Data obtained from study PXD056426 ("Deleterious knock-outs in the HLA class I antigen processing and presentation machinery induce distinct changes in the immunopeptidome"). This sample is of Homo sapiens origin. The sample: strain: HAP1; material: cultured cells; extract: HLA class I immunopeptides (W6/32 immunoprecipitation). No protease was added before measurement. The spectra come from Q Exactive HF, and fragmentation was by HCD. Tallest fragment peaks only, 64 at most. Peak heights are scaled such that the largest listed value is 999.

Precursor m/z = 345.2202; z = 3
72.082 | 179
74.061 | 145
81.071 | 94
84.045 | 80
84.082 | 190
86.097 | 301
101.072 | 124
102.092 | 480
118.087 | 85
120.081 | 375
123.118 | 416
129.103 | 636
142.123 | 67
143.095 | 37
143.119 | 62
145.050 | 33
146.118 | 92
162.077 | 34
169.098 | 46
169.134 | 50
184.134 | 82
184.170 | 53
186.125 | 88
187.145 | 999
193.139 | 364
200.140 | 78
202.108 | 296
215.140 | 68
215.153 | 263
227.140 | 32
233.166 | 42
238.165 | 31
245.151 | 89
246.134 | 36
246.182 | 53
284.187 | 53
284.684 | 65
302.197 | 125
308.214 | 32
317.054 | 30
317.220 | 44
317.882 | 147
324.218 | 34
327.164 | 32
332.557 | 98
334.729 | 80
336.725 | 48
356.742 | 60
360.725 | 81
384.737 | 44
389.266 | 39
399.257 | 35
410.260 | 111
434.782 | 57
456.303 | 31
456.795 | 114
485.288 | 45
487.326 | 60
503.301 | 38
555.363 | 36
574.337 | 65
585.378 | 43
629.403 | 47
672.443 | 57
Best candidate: TIFGKGIAKV
Confidence: 99%
Other contenders: n/a
Formula: C49H84N12O12
Calculated mass: 1032.6332 Da
Mass error: +5.4 ppm
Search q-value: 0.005
Protein: Potassium channel subfamily K member 2 (KCNK2, O95069)
Position in protein: 198-207
Protein's organism: Homo sapiens
Assignments:
72.08  V immonium
74.06  a1
84.08  K-NH3 immonium
86.10  L/I immonium
118.09  y1
120.08  F immonium
187.15  a2
215.14  b2
246.18  y2
308.21  y6^2
317.22  y3
336.73  y7^2
410.26  y8^2
487.33  y5
672.44  y7